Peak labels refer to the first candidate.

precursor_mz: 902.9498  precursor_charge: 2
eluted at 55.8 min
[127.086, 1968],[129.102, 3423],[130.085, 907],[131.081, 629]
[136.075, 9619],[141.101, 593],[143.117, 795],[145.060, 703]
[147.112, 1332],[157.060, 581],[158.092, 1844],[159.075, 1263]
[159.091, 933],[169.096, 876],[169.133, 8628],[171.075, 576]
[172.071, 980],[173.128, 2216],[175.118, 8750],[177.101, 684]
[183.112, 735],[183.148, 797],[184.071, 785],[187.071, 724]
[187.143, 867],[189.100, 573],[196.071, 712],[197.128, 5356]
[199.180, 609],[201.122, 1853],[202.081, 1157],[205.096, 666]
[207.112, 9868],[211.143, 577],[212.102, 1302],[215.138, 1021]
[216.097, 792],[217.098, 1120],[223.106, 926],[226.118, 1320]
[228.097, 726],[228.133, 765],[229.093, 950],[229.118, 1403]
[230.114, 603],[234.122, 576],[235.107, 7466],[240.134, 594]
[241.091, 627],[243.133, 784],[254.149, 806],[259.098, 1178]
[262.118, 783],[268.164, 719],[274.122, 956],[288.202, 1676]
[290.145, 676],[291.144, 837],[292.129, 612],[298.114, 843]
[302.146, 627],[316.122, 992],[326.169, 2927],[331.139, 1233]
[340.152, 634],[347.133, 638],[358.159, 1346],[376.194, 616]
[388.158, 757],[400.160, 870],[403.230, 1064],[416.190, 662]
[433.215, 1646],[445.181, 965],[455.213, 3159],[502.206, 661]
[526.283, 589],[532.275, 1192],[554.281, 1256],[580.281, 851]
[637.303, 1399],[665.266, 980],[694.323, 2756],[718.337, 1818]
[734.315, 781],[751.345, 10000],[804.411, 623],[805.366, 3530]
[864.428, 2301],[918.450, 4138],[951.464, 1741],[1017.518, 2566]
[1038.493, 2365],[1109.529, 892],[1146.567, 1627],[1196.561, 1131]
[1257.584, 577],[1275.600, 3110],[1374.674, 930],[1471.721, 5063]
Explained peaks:
y(1) +R	175.118
y(2) +D	290.145
y(3) +I	403.230
y(4) +E	532.275
y(6) +GE	718.337
y(7) +S	805.366
y(8) +L	918.450
y(9) +V	1017.518
y(10) +E	1146.567
y(11) +E	1275.600
y(12) +V	1374.674
y(13) +P	1471.721
b(2) +AY	235.107
y(1)-17	158.092
y(11)-18	1257.584
b(2)-18	217.098
a(2)	207.112
int(PVE)	326.169
int(VEE-18)	340.152
int(VEE)	358.159
int(PVEE)	455.213
int(PVEEV)	554.281
Y immonium	136.075
Call: AYVPVEEVLSGEEIDR
Match confidence: 0.99
Other possibilities: none
Mods: none
Molecular formula: C79H125N19O29
Calculated monoisotopic mass: 1803.8891 Da
Matched intensity: 43%
Bonds covered: 13 of 15
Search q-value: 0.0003
Neutral mass: 1803.885 Da
Order not fixed by the main ion series: A1-Y2, G11-E12

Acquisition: The proteins had been digested by trypsin. Fragmented using HCD.